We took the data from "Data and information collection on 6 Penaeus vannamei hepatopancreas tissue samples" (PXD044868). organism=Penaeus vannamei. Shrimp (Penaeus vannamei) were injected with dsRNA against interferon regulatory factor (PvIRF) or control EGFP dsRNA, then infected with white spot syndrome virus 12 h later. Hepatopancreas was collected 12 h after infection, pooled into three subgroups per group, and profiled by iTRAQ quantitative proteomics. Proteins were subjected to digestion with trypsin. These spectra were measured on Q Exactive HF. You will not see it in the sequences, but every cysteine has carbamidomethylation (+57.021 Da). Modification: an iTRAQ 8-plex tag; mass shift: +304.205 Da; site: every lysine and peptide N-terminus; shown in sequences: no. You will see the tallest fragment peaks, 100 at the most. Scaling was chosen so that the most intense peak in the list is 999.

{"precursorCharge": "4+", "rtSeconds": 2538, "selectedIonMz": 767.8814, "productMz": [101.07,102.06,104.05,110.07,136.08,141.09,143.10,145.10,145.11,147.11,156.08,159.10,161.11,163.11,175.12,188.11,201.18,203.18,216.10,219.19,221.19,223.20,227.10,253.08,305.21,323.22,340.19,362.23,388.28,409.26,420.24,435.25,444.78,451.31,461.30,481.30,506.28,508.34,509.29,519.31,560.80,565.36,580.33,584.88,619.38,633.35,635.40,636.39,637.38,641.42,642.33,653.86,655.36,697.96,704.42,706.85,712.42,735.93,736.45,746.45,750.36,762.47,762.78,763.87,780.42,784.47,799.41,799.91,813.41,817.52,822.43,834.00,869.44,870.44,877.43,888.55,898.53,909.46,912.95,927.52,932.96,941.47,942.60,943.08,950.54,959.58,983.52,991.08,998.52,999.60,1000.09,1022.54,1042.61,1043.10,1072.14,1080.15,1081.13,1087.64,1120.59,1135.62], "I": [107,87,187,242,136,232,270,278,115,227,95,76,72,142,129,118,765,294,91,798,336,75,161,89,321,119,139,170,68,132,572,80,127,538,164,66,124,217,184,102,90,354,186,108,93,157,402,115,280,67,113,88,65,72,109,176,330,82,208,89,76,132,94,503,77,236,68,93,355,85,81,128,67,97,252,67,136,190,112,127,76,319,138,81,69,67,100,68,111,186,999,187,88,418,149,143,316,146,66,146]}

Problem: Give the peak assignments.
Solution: 451.31 y1, 565.36 y2, 712.42 y3, 927.52 y5, 420.24 b1, 870.44 b5, 983.52 b6, 1120.59 b7, 560.80 b7^2, 642.33 b8^2, 706.85 b9^2, 763.87 b10^2, 813.41 b11^2, 877.43 b12^2, 912.95 b13^2, 941.47 b14^2, 932.96 b14-NH3^2, 101.07 imm. Q, 102.06 imm. E, 104.05 imm. M, 110.07 imm. H, 136.08 imm. Y, 305.21 intact tag

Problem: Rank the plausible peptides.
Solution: DSYVTIHYENVQAGMESQFNK
Conf.: secure

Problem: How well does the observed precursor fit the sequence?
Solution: Calculated m/z: 767.8865; error: -6.7 ppm.